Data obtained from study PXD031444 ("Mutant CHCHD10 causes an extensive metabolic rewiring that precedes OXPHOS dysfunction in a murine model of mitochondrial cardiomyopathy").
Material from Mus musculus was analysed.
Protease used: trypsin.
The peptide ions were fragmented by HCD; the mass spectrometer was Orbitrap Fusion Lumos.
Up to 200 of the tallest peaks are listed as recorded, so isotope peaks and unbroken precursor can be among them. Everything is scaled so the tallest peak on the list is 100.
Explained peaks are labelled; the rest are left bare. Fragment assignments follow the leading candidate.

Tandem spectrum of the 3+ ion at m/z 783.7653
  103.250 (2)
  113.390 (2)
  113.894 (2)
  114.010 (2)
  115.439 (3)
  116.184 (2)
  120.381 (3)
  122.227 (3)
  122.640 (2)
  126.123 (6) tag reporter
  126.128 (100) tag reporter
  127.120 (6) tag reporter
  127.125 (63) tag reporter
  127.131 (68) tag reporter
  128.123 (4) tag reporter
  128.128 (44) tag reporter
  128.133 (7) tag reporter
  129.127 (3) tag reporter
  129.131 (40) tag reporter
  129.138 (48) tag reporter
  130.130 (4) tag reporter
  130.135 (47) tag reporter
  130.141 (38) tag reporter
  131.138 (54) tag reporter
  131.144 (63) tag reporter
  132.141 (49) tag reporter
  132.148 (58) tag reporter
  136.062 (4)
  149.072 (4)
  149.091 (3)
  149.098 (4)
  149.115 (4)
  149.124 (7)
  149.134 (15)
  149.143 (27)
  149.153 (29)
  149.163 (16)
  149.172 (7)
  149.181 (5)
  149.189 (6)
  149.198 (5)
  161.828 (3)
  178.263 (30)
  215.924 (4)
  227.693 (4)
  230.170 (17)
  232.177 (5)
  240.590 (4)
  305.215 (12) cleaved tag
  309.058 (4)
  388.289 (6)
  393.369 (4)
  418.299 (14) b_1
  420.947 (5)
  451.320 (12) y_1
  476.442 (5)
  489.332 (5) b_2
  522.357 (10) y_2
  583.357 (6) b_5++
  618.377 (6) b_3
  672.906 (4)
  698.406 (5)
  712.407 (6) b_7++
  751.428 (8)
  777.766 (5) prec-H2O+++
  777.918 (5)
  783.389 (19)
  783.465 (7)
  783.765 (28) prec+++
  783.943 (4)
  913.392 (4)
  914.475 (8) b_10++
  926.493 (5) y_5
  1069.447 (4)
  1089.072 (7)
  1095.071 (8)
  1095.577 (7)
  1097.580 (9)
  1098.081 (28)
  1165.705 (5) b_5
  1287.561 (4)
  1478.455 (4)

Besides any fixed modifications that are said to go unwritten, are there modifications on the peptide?
Yes, this peptide has a TMTpro tag on the N-terminus, a TMTpro tag on K4, oxidation on M8 and a TMTpro tag on K12.

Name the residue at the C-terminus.
Residue: lysine (K).

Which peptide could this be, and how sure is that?
[TMTpro]-LAEK[TMTpro]DEEM[Oxidation]EQAK[TMTpro] (high)

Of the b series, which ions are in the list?
b1, b2, b3, b5, b7 and b10.

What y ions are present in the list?
y1, y2 and y5.

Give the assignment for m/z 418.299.
At m/z 418.299 the ion is b_1, which denotes the first residue (L), charge 1+.